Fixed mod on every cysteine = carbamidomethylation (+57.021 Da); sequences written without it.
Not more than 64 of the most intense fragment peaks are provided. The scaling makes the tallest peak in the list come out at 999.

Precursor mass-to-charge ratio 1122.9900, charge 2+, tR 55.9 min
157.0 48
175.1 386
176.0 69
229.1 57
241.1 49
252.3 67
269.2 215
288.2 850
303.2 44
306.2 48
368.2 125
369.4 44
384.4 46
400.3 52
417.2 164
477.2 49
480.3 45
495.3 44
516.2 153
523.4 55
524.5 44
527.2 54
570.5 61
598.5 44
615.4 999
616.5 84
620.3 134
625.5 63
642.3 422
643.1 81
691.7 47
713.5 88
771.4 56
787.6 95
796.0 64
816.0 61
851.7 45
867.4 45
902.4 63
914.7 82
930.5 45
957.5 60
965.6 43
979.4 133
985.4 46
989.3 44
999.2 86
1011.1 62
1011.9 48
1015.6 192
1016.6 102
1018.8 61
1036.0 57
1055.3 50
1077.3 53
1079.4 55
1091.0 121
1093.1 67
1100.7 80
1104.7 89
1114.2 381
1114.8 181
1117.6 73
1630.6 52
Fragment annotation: y1 at 175.1; a2 at 241.1; b2 at 269.2; y2 at 288.2; b3 at 368.2; b3 13C at 369.4; y3-NH3 at 400.3; y3 at 417.2; a4 at 477.2; y4 at 516.2; y5-NH3 at 598.5; y5 at 615.4; y5 13C at 616.5; b5 at 642.3; y6-NH3 at 713.5; b6 at 771.4; y7 at 787.6; b7-H2O at 867.4; y9 at 957.5; b17++ at 979.4; b8 at 999.2; precursor-H2O++ at 1114.2; precursor-NH3++ at 1114.8; y10 at 1117.6; b14 at 1630.6
Candidates:
1. MHVHDENNECGIGDVVEIR + a sodium ion in place of a proton (+21.982 Da) (site open) | 90%
Neutral mass: 2243.965 Da

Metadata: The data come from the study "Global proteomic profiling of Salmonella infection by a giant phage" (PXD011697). Recorded for this sample: organism: Salmonella enterica serovar Typhimurium; material: cells; medium: M9CA medium with glucose. Protease: trypsin. Acquired on Orbitrap Fusion Lumos. Fragment masses are of low resolution, good to about 0.5 m/z.